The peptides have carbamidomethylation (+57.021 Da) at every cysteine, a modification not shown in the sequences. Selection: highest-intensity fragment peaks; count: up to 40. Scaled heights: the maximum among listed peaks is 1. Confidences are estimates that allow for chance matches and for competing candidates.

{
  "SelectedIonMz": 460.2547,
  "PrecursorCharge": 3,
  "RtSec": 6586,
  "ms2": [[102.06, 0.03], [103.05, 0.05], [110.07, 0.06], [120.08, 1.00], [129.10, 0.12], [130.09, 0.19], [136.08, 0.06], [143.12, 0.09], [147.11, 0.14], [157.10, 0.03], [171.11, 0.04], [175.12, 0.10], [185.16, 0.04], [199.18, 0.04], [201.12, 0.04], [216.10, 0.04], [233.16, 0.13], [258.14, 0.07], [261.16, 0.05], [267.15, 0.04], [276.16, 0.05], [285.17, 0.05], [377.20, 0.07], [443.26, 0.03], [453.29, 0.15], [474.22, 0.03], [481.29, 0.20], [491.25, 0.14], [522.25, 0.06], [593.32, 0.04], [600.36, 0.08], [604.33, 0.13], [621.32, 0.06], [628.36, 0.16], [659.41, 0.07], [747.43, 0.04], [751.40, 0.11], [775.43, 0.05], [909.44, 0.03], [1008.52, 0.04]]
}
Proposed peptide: ARGPVFFINTEK (99%)
Mods: none
Formula: C64H99N17O17
Mass error: +1.3 ppm
Matched intensity: 77%
Organism: Homo sapiens
Measured neutral mass: 1377.742 Da
Stretches of unproven order: A1-G3, P4-V5
Ions assigned: immonium F at 120.08, b5 at 481.29, y1-NH3 at 130.09, b6 at 628.36, a5 at 453.29, y4 at 491.25, y1 at 147.11, internal FI-CO at 233.16, y5 at 604.33, y1-H2O at 129.10, y6 at 751.40, a6 at 600.36, y2-H2O at 258.14, y3 at 377.20, b3 at 285.17, b7 at 775.43, internal FI at 261.16, y2 at 276.16, internal NT at 216.10, a7 at 747.43, y4-NH3 at 474.22, immonium E at 102.06

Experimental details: Sample organism: Homo sapiens. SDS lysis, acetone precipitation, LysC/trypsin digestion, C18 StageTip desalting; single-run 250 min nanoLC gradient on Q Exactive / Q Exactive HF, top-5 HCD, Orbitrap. Recorded for this sample: material: cell line; strain: COV318. The sample was digested using trypsin. The data were collected using HCD fragmentation.